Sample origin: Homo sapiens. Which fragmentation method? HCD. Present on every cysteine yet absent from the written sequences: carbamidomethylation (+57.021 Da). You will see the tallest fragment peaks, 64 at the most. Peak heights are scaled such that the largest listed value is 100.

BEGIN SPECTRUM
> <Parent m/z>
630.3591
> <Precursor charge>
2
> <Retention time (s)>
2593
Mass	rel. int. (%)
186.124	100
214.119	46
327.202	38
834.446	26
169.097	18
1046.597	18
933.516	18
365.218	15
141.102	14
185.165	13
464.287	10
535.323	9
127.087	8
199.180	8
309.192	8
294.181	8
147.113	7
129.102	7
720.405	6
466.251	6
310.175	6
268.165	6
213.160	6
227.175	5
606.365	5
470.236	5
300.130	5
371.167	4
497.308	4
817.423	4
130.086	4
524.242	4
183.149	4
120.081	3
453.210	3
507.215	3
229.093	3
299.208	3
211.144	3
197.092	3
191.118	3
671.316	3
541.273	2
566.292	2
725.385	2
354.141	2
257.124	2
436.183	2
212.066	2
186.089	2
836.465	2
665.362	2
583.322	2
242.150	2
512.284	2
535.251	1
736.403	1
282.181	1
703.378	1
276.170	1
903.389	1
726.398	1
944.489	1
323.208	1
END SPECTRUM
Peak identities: 147.11 y1 | 294.18 y2 | 365.22 y3 | 464.29 y4 | 535.32 y5 | 606.37 y6 | 720.41 y7 | 834.45 y8 | 933.52 y9 | 1046.60 y10 | 214.12 b2 | 327.20 b3 | 129.10 y1-H2O | 130.09 y1-NH3 | 276.17 y2-H2O | 703.38 y7-NH3 | 817.42 y8-NH3 | 197.09 b2-NH3 | 309.19 b3-H2O | 310.18 b3-NH3 | 186.12 a2 | 299.21 a3 | 185.17 int. VL-CO | 186.09 int. NA | 213.16 int. VL | 229.09 int. NN | 242.15 int. AAV | 257.12 int. NAA | 300.13 int. NNA | 371.17 int. NNAA | 120.08 imm. F
First choice: NVLVNNAAVAFK
Estimated probability: 99%
Modifications: none | Formula: C57H94N16O16 | Calculated mass: 1258.7034 Da | Cleavages seen: 10 of 11